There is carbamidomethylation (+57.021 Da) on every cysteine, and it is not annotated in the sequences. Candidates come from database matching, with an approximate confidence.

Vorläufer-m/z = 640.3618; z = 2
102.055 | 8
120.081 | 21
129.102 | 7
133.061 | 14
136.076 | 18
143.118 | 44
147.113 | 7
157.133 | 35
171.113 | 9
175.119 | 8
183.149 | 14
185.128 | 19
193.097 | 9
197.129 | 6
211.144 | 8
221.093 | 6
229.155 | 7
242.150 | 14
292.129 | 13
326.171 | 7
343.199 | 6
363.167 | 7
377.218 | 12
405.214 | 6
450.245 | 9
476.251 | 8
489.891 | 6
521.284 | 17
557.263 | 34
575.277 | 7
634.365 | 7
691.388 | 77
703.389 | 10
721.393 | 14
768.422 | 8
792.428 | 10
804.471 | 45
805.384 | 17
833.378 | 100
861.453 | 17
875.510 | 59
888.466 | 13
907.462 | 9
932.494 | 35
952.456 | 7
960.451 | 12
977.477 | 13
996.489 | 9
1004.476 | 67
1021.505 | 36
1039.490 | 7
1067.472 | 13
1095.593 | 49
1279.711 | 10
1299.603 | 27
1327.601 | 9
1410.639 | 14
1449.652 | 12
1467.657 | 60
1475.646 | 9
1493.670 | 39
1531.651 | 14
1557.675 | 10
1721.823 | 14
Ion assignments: y1 = 175.119, y3 = 450.245, y4 = 521.284, y5 = 634.365, y6 = 691.388, y7 = 804.471, y8 = 875.510, y10 = 1095.593, b2 = 185.128, b3 = 242.150, b4 = 405.214, b5 = 476.251, a2 = 157.133, a4 = 377.218, precursor = 1279.711, int. GYA = 292.129, Imm-F = 120.081, Imm-Y = 136.076
Match: ALGYALGLAFQR (confidence 0.99)
Modifications: none; Formula: C60H94N16O15; Error: +0.5 ppm; Cleavages seen: 9 of 11; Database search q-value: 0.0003; Observed mass: 1278.709 Da

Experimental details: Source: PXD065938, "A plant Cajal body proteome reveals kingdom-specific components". Species: Nicotiana benthamiana. Sample conditions: material: leaf nuclear fractions and isolated Cajal bodies; extract: fluorescence-activated sorted nuclei and particles, crosslink reversed; method: label-free, Orbitrap Exploris 480, top20 HCD; pooled peak list. The proteins had been digested by trypsin. Fragment m/z values are singly charged equivalents where a charge could be assigned, and as recorded otherwise.